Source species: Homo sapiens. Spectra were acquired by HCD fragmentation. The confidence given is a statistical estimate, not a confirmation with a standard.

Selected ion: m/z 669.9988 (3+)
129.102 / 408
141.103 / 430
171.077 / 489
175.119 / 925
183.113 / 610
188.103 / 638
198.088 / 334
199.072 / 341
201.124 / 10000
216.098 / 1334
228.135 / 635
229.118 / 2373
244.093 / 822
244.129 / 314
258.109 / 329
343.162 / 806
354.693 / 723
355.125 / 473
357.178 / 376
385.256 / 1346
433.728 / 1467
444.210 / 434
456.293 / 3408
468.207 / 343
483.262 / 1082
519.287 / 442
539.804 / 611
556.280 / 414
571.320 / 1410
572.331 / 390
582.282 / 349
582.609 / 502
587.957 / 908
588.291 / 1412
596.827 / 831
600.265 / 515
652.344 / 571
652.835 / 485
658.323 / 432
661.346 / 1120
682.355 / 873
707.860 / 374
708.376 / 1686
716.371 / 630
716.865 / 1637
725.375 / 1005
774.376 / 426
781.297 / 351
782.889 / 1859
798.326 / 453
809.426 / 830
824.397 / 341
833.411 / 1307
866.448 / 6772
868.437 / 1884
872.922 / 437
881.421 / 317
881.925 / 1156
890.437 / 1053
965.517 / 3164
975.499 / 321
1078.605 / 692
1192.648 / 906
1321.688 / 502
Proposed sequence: DLNTDQENLVGTHDAPIR (very strong)
PTMs: none
Formula: C83H134N26O32
Precursor mass error: +4.4 ppm
Explained intensity: 80%
Measured neutral mass: 2006.975 Da
Explained peaks:
mz,ion
201.124,a2
866.448,y8
456.293,y4
965.517,y9
229.118,b2
782.889,y14²⁺
708.376,y6
716.865,y13-NH3²⁺
433.728,y8²⁺
571.320,y5
385.256,y3
216.098,NT internal
833.411,y15²⁺
881.925,y16-NH3²⁺
661.346,y12²⁺
483.262,y9²⁺
890.437,y16²⁺
725.375,y13²⁺
175.119,y1
1192.648,y11
596.827,y11²⁺
809.426,y7
244.093,DQ internal
343.162,b3
354.693,y6²⁺
1078.605,y10
188.103,NT-CO internal
228.135,LN internal
716.371,y13-H2O²⁺
539.804,y10²⁺
652.344,y12-H2O²⁺
1321.688,y12
652.835,y12-NH3²⁺
798.326,b7-H2O
444.210,b4
774.376,y14-NH3²⁺
357.178,ENL internal
198.088,NT-H2O internal
258.109,QE internal